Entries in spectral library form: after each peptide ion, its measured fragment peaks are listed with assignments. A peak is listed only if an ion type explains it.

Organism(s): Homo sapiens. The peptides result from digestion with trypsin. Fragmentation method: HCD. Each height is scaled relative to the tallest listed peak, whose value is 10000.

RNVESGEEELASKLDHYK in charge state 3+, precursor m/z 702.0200
110.072  1638 (immonium H)
129.103  4368 (y1-H2O)
130.087  1339 (y1-NH3)
136.076  3457 (immonium Y)
147.113  2864 (y1)
216.134  1321 (int(SK))
259.093  1510 (int(EE))
301.130  1140 (int(HY))
310.177  3582 (y2)
447.236  3640 (y3)
499.263  2316 (b4)
562.261  1334 (y4)
586.295  1288 (b5)
643.319  1660 (b6)
675.347  2976 (y5)
744.365  1104 (a7)
772.360  5264 (b7)
803.443  1327 (y6)
873.404  1072 (a8)
890.475  5103 (y7)
901.403  5459 (b8)
943.495  955 (y8-H2O)
961.511  5562 (y8)
1002.451  1216 (a9)
1030.446  10000 (b9)
1074.601  1609 (y9)
1143.528  2153 (b10)
1214.569  1426 (b11)
Probability: 0.99